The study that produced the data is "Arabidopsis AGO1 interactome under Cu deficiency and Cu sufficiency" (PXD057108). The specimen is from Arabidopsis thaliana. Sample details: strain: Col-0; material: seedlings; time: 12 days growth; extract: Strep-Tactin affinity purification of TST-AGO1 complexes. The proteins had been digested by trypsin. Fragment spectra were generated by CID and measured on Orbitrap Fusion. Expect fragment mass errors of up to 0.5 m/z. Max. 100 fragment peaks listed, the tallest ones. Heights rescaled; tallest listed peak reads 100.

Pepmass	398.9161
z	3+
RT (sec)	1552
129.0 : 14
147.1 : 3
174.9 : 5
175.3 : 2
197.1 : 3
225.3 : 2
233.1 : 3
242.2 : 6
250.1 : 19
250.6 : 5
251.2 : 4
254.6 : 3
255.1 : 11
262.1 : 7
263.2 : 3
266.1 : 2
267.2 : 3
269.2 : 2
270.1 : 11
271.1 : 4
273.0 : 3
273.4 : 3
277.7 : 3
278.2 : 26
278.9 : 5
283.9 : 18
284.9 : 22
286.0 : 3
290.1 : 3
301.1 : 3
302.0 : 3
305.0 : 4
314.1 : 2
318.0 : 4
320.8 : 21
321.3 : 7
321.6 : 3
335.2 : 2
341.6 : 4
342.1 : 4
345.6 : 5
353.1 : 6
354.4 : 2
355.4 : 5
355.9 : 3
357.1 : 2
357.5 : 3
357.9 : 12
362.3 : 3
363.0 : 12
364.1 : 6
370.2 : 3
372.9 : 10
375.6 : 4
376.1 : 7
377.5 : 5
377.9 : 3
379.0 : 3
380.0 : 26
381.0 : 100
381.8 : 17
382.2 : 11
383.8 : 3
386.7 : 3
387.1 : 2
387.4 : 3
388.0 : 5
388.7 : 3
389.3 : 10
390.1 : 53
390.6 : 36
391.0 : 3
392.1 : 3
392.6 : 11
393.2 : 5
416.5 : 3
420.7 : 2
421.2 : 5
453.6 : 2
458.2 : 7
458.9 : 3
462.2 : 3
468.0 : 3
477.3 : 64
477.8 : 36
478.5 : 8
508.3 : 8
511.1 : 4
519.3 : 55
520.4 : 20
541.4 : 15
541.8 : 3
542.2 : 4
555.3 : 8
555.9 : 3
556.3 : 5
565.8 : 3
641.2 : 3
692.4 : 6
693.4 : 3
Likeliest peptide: LKLAEIKHSR (confidence 95%)
Mods: none
Molecular formula: C53H95N17O14
Calculated mass: 1193.7244 Da
Backbone bonds with an ion: 4 of 9
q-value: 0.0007
Fragment annotation: b2 242.2 | y2 262.1 | b5++ 278.2 | y5++ 320.8 | b7-H2O++ 390.1 | y8++ 477.3 | y9++ 541.4 | b5 555.3